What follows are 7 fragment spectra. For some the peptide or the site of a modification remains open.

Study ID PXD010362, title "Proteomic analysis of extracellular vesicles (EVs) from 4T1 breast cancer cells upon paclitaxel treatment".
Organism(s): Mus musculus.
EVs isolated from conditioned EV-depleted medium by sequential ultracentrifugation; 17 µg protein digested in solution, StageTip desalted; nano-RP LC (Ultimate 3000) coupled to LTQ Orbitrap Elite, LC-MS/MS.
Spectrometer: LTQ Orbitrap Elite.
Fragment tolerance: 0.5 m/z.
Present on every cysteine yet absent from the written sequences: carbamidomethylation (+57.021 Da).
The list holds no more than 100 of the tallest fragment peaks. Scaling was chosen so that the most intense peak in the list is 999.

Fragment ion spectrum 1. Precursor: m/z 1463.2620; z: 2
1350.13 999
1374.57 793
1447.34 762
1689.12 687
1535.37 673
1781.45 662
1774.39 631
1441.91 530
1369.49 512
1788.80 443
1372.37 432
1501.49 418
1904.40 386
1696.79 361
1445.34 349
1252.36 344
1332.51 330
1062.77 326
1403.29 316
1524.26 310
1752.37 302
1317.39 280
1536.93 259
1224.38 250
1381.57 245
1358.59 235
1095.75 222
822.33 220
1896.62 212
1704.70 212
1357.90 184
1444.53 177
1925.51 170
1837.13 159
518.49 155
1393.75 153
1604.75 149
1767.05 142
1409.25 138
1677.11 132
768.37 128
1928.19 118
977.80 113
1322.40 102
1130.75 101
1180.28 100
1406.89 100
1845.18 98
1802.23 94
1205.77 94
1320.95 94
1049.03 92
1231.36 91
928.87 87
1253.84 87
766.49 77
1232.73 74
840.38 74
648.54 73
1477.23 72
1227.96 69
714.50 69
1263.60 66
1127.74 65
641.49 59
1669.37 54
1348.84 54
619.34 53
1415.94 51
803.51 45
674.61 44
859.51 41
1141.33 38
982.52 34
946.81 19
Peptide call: not identified
Observed mass: 2924.509 Da

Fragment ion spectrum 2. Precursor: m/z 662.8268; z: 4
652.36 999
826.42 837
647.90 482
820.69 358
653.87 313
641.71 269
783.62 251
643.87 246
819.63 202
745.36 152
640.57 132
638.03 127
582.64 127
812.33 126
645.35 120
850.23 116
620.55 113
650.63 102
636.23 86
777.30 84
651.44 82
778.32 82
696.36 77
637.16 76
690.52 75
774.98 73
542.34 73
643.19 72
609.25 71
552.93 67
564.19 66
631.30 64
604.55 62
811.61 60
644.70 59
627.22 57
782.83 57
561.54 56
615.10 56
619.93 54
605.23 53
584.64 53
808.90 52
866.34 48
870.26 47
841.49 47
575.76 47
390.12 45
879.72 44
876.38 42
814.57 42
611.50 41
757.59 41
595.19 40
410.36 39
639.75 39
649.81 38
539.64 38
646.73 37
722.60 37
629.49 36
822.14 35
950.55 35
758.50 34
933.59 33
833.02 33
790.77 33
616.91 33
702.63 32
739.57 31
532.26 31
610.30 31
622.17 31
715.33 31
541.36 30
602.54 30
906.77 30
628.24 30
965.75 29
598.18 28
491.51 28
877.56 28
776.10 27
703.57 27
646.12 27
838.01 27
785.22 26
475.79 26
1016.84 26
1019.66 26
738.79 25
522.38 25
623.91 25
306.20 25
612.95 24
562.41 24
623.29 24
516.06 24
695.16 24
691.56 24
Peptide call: not identified
Observed mass: 2647.278 Da

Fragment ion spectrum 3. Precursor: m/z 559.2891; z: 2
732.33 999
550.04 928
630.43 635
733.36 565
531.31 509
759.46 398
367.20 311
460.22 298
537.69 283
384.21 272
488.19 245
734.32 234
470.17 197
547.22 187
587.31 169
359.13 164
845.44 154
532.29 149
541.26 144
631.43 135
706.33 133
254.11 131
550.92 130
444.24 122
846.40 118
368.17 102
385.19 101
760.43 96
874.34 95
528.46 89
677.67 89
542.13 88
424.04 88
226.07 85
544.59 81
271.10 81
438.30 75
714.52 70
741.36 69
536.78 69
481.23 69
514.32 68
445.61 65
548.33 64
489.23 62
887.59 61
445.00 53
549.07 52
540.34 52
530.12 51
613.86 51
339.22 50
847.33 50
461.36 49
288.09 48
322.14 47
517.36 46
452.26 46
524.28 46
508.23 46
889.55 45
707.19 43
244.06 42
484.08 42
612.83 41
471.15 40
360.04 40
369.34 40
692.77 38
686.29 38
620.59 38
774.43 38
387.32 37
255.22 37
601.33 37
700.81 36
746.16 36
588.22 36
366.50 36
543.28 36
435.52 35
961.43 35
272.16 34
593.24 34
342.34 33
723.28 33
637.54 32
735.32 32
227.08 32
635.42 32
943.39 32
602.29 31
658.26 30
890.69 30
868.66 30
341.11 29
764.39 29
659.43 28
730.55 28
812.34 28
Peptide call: [-17.0265]-CSKEVATAIR
Certainty: confident
Calculated mass: 1116.5597 Da
Backbone bonds with an ion: 6 of 9
Source protein: Small ribosomal subunit protein uS5 (Rps2, P25444)
Observed mass: 1116.564 Da
Labelled peaks: {"y2-NH3": 271.10, "b3-H2O": 341.11, "b3": 359.13, "b3 isotope": 360.04, "y8++": 444.24, "y4 or a4": 460.22, "b4-H2O": 470.17, "b4": 488.19, "b4 isotope": 489.23, "y5-NH3": 514.32, "y5": 531.31, "y5 isotope": 532.29, "precursor-H2O++": 550.04, "b5": 587.31, "b5 isotope": 588.22, "y6": 630.43, "y6 isotope": 631.43, "b6": 658.26, "y7": 759.46, "y7 isotope": 760.43, "b8-H2O": 812.34, "y8": 887.59, "b9": 943.39}

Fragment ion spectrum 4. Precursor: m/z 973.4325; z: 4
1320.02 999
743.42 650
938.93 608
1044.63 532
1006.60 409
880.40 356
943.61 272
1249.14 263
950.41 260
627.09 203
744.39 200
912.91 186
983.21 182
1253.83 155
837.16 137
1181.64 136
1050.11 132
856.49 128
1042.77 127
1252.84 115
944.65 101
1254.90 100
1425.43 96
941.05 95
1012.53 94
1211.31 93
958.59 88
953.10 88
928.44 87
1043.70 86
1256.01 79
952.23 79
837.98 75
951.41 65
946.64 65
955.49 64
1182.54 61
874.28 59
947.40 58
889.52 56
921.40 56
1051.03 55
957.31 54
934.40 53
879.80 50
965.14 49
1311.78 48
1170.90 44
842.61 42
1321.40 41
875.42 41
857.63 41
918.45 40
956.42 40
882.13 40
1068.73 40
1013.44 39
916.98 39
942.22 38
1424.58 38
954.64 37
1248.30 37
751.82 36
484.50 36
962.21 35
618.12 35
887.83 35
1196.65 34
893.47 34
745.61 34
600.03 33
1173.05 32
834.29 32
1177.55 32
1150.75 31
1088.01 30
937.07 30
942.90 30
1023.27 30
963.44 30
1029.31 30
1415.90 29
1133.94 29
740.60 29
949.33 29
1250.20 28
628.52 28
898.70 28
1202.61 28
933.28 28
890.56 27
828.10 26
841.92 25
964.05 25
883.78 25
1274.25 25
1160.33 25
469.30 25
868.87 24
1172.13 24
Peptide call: no peptide assigned
Observed mass: 3889.701 Da

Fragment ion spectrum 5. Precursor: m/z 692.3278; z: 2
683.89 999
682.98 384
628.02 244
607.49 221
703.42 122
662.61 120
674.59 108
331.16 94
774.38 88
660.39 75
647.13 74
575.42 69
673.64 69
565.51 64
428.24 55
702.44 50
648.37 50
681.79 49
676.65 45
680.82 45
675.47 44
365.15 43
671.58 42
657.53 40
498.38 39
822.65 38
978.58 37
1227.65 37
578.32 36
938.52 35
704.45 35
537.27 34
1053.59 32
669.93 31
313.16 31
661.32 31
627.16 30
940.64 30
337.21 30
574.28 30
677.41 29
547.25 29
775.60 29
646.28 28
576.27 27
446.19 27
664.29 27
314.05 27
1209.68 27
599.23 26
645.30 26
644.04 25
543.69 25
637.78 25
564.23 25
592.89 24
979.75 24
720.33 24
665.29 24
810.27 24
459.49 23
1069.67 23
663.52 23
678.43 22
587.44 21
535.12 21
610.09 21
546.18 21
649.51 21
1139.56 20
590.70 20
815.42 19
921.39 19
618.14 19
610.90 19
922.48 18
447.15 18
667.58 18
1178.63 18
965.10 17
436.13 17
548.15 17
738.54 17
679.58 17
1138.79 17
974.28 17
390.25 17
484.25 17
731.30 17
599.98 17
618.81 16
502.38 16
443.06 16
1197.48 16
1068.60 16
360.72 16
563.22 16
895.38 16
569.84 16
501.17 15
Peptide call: EVCGFAPYERR
Certainty: probable
Not ruled out: GICYLLT[+79.9663]QHAK - unlikely
Calculated mass: 1382.6401 Da
Backbone bonds with an ion: 5 of 10
Observed mass: 1382.641 Da
Labelled peaks (first sequence): {"y2": 331.16, "b4-H2O": 428.24, "b4": 446.19, "y10++": 628.02, "b6-H2O": 646.28, "b6": 664.29, "precursor-H2O++": 682.98, "y5-H2O": 702.44, "y5-NH3": 703.42, "y5-NH3 isotope": 704.45, "y5": 720.33, "y6-NH3": 774.38, "y7": 938.52, "y8-NH3": 978.58, "y8-NH3 isotope": 979.75, "b10": 1209.68}

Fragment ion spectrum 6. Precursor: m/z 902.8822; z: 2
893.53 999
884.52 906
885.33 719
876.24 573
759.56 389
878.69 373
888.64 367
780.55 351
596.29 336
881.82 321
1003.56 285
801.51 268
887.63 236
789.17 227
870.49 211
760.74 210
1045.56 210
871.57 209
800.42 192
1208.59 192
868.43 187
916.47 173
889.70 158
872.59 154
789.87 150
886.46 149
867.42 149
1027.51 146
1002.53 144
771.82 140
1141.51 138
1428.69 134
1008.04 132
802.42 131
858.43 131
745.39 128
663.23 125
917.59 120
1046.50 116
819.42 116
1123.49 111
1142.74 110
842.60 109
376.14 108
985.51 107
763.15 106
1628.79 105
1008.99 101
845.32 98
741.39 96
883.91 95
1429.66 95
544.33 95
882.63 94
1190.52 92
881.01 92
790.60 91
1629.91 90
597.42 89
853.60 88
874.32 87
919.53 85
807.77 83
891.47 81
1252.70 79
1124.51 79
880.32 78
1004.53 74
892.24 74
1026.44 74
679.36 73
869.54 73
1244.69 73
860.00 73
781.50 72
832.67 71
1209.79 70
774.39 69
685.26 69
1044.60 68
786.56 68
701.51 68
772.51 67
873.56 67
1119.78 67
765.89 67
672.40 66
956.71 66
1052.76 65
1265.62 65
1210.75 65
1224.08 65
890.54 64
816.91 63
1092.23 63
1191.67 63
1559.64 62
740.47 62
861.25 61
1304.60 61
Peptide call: unknown
Observed mass: 1803.750 Da

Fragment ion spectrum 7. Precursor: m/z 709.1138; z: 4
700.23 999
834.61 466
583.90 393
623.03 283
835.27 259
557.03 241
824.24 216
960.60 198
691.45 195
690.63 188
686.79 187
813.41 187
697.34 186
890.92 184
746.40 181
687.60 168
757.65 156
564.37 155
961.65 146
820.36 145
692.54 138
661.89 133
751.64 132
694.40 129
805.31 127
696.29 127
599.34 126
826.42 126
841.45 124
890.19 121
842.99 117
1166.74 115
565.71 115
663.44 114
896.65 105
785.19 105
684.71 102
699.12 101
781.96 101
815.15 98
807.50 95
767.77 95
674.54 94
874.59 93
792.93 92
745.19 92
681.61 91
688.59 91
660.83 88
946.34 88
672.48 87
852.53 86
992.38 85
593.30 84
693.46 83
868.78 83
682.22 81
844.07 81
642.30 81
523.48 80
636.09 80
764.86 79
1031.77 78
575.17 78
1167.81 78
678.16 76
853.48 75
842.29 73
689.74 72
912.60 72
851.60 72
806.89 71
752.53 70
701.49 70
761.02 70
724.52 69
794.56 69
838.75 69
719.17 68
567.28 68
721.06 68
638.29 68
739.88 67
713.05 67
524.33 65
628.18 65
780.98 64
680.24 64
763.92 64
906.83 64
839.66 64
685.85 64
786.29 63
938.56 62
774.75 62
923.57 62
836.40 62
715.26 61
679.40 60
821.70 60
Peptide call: unidentified
Observed mass: 2832.426 Da